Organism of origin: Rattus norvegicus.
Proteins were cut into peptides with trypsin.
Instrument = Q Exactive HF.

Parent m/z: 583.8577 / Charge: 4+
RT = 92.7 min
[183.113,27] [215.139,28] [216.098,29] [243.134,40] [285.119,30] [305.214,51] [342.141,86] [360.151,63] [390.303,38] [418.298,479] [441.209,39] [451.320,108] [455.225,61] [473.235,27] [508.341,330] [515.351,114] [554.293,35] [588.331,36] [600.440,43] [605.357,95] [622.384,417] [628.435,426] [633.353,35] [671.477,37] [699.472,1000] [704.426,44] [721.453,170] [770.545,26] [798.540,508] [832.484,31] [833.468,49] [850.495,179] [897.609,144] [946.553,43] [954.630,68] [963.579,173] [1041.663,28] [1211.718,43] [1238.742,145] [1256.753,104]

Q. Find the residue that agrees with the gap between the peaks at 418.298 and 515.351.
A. The observed gap, 97.053, agrees with the residue mass of proline (P), 97.053.

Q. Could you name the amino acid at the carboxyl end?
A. K (lysine).

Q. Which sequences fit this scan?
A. [TMTpro]-LPLAVVGSNTIIEVNGK[TMTpro] - high

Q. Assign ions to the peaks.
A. {"451.320": "y1", "508.341": "y2", "622.384": "y3", "721.453": "y4", "850.495": "y5", "963.579": "y6", "418.298": "b1", "515.351": "b2", "628.435": "b3", "699.472": "b4", "798.540": "b5", "897.609": "b6", "954.630": "b7", "1041.663": "b8", "1256.753": "b10", "605.357": "y3-17", "704.426": "y4-17", "832.484": "y5-18", "833.468": "y5-17", "946.553": "y6-17", "1238.742": "b10-18", "390.303": "a1", "600.440": "a3", "671.477": "a4", "770.545": "a5", "215.139": "TI internal", "216.098": "NT internal", "243.134": "IE internal", "360.151": "GSNT internal", "305.214": "whole tag"}

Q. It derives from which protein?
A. Septin-7 (Septin7, Q9WVC0), residues 243 to 259 (not unique: other genes encoding it, 4).

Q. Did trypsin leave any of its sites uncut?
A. No missed sites.

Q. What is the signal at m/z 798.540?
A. Ion: b5. m/z: 798.540. Corresponds to the first 5 residues (LPLAV), charge 1+.